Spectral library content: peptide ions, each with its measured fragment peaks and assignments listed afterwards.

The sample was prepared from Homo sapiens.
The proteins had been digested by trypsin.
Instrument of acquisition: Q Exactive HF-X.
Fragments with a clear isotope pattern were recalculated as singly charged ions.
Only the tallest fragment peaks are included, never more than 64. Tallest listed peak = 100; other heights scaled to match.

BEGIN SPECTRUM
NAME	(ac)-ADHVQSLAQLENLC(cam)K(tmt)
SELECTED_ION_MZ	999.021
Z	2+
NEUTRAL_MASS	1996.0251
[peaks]
101.071;6.9 = immonium Q
110.071;47.2 = immonium H
120.081;4.2
155.081;3.9
175.119;12.4
186.087;7.1
186.124;4.1
209.140;4.2 = internal HV-CO
214.119;7.4
225.098;6.0 = internal DH-CO
230.170;33.1 = tag ion
237.135;4.5 = internal HV
253.093;6.5 = internal DH
285.156;4.3
338.146;37.9 = a3
344.213;4.1
348.130;4.5 = b3-H2O
352.163;4.1 = internal DHV
366.141;100.0 = b3
376.276;23.5 = y1
383.192;11.3
389.251;18.5
437.215;9.6 = a4
465.209;36.0 = b4
475.344;3.9
481.273;4.3
504.278;4.5
536.307;22.0 = y2
562.376;3.8
593.268;13.6 = b5
649.390;10.5 = y3
662.289;9.7 = b6-H2O
674.383;4.0
680.299;8.8 = b6
739.358;4.4
763.434;13.6 = y4
771.437;33.3
775.373;6.5 = b7-H2O
868.403;5.7
892.476;10.4 = y5
943.524;12.0
1005.560;11.4 = y6
1058.550;7.8
1116.595;4.8 = y7-NH3
1133.619;6.1 = y7
1189.590;5.5
1204.657;15.7 = y8
1317.737;4.4 = y9
1318.629;4.1
1357.696;4.9
1404.770;7.7 = y10
1515.808;5.0 = y11-NH3
1532.833;5.7 = y11
1646.886;8.6
1786.891;5.5
1833.883;6.5
1850.895;7.4
1913.942;17.7
1934.952;7.1
1962.947;18.2
1978.942;13.4
2014.012;8.0
2062.012;6.8
2078.010;8.1
END SPECTRUM
Reliability: 99%

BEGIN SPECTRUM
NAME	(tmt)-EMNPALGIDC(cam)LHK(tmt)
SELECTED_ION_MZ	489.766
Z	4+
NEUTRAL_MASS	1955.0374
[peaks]
104.052;2.3 = immonium M
110.071;9.4 = immonium H
120.081;14.4
133.043;2.9 = immonium C(cam)
133.061;2.8
136.076;1.6
141.102;3.9 = internal PA-CO
143.118;6.5 = internal LG-CO
152.057;4.0
169.097;3.0 = internal PA
171.113;5.4 = internal LG
175.119;1.7
230.170;22.4 = tag ion
246.127;2.7
249.087;1.6
276.065;6.1 = internal DC(cam)
286.140;4.0 = internal GID
298.140;2.3
303.166;2.5
331.217;7.5 = a1
343.253;1.8
354.202;1.7
355.161;1.8
357.207;2.4
359.212;39.7 = b1
376.275;42.5 = y1
384.243;1.5
386.260;1.5
389.149;1.8 = internal IDC(cam)
393.233;3.0
399.224;2.2 = internal LGID
402.255;4.9
446.170;2.6 = internal GIDC(cam)
462.258;9.6 = a2
473.292;7.1
502.297;5.3
513.335;60.9 = y2
523.345;9.0
530.293;12.7
559.277;5.0
576.301;11.1 = a3
587.270;1.8 = b3-NH3
602.335;3.2
603.295;1.5
604.296;100.0 = b3
626.419;10.9 = y3
643.377;2.1
656.327;2.3
701.349;2.1 = b4
730.409;2.6
737.478;1.6
744.392;2.2 = a5
755.361;3.2 = b5-NH3
769.420;1.8 = y4-NH3
772.387;6.5 = b5
786.449;12.7 = y4
795.435;1.8
832.389;5.5
901.476;20.4 = y5
1014.560;5.6 = y6
1071.582;20.0 = y7
1166.657;1.6 = y8-H2O
1184.666;14.2 = y8
1467.939;35.7
END SPECTRUM
Reliability: 99%